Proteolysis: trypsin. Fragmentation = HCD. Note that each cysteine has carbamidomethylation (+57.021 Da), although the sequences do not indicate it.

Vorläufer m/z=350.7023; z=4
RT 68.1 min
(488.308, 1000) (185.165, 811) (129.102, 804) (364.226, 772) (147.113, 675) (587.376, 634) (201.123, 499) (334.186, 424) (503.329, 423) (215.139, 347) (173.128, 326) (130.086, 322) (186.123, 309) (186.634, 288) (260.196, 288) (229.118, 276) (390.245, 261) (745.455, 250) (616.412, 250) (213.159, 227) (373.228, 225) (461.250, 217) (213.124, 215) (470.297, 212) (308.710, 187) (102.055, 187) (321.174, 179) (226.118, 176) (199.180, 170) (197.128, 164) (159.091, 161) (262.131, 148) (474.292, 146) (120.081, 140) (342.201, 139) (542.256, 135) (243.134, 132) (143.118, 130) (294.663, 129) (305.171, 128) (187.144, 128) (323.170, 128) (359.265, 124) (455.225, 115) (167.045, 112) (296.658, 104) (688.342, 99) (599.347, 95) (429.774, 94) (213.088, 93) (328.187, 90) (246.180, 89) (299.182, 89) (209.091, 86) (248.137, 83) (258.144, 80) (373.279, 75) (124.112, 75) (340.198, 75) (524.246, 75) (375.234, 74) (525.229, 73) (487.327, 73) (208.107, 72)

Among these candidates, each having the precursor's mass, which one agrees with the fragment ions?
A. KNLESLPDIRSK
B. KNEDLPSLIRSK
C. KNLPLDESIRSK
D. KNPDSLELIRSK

Candidate D.

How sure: very high
Peak assignments: immonium E = 102.055, y1-H2O = 129.102, y1-NH3 = 130.086, y1 = 147.113, b2-NH3 = 226.118, y5++ = 308.710, b3-NH3 = 323.170, b3 = 340.198, y6-H2O++ = 364.226, y6++ = 373.228, y3 = 390.245, y7++ = 429.774, b4 = 455.225, y4 = 503.329, b5-H2O = 524.246, b5-NH3 = 525.229, b5 = 542.256, y5 = 616.412, y6 = 745.455